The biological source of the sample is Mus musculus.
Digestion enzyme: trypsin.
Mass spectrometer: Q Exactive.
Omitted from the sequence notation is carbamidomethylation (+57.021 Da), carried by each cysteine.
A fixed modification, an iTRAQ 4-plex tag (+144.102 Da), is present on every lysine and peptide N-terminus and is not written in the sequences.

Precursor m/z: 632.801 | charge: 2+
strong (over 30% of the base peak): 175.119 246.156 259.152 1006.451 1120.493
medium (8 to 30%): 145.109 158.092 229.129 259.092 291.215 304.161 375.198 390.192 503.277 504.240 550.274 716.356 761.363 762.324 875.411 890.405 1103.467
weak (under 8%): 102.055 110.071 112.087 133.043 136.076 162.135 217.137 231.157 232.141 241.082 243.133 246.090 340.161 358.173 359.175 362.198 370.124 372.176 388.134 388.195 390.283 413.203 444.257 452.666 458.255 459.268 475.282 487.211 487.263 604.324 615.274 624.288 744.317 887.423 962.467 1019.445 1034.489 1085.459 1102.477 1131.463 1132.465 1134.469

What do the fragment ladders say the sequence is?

Precursor neutral mass is 1263.587 Da (m/z 632.801, charge state 2+).

y series, C-terminal end first, starting from the mass of water plus a proton (19.018):
y1 175.119: +156.101 = R
y2 246.156: +71.037 = A
y3 375.198: +129.042 = E
y4 504.240: +129.042 = E
y6 762.324: +258.084 = tentatively E + E
y7 875.411: +113.087 = L/I
y8 1006.451: +131.040 = M
Subtracting the last y ion from MH+: 258.14 = N with the terminal +144.10

Series: b; read from: N-terminus; start: a proton (1.007):
b1 259.152: +258.145 = N with the terminal +144.10
b2 390.192: +131.040 = M
b3 503.277: +113.085 = L/I
b5 761.363: +258.086 = tentatively E + E
b6 890.405: +129.042 = E
b7 1019.445: +129.040 = E
Subtract the last b ion from the whole peptide (MH+, less water): 227.14 = a gap that may be A + R, or L/I + N, or Q + V (this step gives no order)

Sequence with mass gaps: NML(258.086 Da)EEAR. Mass does not tell L from I, so L stands for either.

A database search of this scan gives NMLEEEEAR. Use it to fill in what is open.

Gap 258.086 -> EE (258.085)
Whole peptide: calculated 1263.589 Da, measured 1263.587.

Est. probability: 0.99
Explained peaks:
175.119 y1
246.156 y2
375.198 y3
504.240 y4
762.324 y6
875.411 y7
1006.451 y8
259.152 b1
390.192 b2
503.277 b3
761.363 b5
890.405 b6
1019.445 b7
158.092 y1-NH3
229.129 y2-NH3
358.173 y3-NH3
487.211 y4-NH3
615.274 y5-H2O
744.317 y6-H2O
231.157 a1
362.198 a2
475.282 a3
624.288 precursor-NH3 2+
241.082 int. EE-H2O
243.133 int. LE
259.092 int. EE
370.124 int. EEE-H2O
372.176 int. LEE
388.134 int. EEE
102.055 E immonium
112.087 R-NH3 immonium
145.109 intact tag